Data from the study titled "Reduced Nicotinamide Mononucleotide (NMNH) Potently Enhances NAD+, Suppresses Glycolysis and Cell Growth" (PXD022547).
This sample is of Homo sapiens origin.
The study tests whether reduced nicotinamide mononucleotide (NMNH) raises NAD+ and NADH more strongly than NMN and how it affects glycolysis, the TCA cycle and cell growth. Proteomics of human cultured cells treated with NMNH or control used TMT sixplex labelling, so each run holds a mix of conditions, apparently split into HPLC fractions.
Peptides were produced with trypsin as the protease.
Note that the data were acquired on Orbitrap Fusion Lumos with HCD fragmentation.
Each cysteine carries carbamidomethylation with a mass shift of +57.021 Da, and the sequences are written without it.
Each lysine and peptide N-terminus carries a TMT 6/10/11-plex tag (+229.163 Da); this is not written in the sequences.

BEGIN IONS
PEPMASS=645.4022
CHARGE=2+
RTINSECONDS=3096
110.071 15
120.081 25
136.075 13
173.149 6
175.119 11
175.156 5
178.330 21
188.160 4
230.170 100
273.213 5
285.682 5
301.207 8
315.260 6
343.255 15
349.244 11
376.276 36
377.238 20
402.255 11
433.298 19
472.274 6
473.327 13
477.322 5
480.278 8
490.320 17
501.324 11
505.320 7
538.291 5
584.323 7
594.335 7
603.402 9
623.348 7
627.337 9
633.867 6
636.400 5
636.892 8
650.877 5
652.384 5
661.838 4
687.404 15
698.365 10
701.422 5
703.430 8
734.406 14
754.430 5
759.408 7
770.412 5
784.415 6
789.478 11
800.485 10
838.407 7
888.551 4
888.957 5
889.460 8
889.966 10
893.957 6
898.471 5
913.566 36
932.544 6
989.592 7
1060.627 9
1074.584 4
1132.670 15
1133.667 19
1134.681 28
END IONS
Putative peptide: ATVWINK
P(correct): 0.99
Competing matches: none
Modifications: only the fixed ones
Molecular formula: C55[13C]8H102N12[15N]2O14
Error: -0.8 ppm
Matched intensity: 36%
Bond coverage: 6 of 6
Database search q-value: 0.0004
Source protein: N-acylneuraminate-9-phosphatase (NANP, Q8TBE9)
Residues: 205-211
Protein's organism: Homo sapiens
Ion assignments: 230.170 cleaved tag | 273.213 a1 | 301.207 b1 | 376.276 y1 | 402.255 b2 | 473.327 a3 | 490.320 y2 | 501.324 b3 | 603.402 y3 | 636.400 precursor-H2O++ | 636.892 precursor-NH3++ | 687.404 b4 | 789.478 y4 | 800.485 b5 | 888.551 y5 | 989.592 y6